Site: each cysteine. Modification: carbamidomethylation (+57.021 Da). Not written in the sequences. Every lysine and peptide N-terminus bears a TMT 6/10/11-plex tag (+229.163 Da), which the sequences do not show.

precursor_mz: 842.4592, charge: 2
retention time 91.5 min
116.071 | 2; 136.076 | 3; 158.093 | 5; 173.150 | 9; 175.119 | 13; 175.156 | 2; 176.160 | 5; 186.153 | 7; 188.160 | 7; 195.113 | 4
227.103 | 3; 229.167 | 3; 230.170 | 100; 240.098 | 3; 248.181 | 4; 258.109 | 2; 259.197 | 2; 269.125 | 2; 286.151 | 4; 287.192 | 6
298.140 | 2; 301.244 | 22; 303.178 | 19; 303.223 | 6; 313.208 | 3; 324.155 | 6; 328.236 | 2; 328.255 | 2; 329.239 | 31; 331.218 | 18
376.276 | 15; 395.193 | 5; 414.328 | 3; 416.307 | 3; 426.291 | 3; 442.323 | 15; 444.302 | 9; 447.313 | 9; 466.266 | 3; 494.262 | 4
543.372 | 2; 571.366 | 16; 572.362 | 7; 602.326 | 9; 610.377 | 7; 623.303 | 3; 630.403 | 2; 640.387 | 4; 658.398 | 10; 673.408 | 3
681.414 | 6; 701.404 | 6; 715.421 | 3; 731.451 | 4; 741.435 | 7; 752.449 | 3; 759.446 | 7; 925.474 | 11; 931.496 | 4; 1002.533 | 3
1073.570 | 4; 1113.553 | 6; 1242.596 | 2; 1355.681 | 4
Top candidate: VLESTPPEAVEQR (99%)
Mods: only the fixed ones
Chemical formula: C70[13C]4H123N18[15N]O25
Cleavages seen: 8 of 12
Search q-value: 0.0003
Observed mass: 1682.904 Da
Fragment annotation:
* 158.093 = y1-17
* 175.119 = y1
* 230.170 = whole tag
* 286.151 = y2-17
* 298.140 = internal-PEA
* 301.244 = a1
* 303.178 = y2
* 324.155 = internal-PPE
* 329.239 = b1
* 395.193 = internal-PPEA
* 414.328 = a2
* 442.323 = b2
* 494.262 = internal-PPEAV
* 543.372 = a3
* 571.366 = b3
* 602.326 = y5
* 623.303 = internal-PPEAVE
* 630.403 = a4
* 640.387 = b4-18
* 658.398 = b4
* 731.451 = a5
* 741.435 = b5-18
* 759.446 = b5
* 925.474 = y8
* 1113.553 = y10
* 1242.596 = y11
* 1355.681 = y12

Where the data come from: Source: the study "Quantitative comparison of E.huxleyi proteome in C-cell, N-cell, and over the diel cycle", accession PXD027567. Biological source: Emiliania huxleyi. Digestion was done with trypsin. The peptide ions were fragmented by HCD; the mass spectrometer was Q Exactive HF.